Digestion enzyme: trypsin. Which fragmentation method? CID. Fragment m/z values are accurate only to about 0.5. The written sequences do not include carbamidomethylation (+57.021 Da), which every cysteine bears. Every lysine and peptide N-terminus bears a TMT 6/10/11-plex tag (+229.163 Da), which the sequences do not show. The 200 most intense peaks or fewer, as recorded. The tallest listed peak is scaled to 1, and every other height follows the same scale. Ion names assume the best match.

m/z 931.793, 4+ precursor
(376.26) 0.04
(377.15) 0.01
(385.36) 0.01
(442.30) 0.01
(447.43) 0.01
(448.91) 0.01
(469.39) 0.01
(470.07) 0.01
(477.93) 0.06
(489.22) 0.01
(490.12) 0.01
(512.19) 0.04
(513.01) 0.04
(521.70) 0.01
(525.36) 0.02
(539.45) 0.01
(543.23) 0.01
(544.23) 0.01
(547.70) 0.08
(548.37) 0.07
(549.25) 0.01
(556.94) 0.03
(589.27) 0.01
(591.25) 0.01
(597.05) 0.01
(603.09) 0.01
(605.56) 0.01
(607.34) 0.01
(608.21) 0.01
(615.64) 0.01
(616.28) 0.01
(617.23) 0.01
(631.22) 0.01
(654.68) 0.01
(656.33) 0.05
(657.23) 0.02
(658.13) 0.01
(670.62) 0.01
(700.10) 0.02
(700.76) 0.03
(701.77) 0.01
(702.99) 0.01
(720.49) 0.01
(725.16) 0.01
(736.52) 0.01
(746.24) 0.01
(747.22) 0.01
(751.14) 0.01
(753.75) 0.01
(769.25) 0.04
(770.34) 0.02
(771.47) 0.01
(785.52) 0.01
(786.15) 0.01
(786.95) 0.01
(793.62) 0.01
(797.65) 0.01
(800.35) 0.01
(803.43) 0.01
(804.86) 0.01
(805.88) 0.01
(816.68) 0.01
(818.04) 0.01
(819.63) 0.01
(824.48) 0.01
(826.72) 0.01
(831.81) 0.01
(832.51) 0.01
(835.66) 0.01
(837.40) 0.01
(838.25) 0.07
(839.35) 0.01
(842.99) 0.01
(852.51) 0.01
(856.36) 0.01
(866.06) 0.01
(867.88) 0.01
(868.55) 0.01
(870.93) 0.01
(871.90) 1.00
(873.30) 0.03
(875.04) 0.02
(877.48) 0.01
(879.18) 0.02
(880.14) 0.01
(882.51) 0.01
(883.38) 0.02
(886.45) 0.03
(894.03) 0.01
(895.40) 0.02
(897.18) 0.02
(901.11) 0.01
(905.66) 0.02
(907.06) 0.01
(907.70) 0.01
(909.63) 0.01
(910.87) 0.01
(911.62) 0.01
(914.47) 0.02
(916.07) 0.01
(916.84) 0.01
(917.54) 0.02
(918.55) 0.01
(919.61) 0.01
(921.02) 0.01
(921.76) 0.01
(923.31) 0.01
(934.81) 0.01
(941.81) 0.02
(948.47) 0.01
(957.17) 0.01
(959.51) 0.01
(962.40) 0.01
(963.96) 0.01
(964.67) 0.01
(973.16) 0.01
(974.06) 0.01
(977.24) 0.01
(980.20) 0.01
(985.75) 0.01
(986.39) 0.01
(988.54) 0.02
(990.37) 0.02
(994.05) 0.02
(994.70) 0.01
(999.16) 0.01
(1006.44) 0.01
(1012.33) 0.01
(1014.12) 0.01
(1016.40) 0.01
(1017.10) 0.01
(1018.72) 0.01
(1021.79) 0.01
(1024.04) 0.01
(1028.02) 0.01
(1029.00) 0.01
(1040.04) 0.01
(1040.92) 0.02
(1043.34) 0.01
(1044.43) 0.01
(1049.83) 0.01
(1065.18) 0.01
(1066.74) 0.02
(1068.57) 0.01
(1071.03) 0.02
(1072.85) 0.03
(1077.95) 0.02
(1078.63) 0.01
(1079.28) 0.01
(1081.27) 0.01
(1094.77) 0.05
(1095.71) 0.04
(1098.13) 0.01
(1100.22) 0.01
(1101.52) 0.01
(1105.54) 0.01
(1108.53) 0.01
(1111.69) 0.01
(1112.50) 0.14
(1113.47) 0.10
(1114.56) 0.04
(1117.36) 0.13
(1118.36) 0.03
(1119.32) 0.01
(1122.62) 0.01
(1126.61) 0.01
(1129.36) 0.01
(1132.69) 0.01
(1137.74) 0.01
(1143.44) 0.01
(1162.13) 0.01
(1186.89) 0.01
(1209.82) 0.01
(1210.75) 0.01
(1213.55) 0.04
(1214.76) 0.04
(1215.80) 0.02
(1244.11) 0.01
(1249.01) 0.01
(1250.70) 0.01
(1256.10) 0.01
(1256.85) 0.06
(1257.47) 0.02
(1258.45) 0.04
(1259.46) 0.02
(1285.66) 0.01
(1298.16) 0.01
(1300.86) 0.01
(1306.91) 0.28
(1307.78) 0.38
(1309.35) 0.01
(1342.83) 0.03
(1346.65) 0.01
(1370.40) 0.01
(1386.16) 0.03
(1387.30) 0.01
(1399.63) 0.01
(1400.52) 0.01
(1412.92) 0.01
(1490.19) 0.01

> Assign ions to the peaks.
{"376.26": "y1+ +K", "1213.55": "y8+", "1306.91": "y18++", "871.90": "y18+++", "656.33": "b4+", "769.25": "b5+ +I", "1112.50": "b9+", "525.36": "b3-H2O+", "377.15": "y1+ isotope", "657.23": "b4+ isotope", "770.34": "b5+ isotope", "1113.47": "b9+ isotope"}

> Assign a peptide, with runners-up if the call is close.
1) ISIIINASAPPYTVQNELKPEQIEQLK (confident, 99%)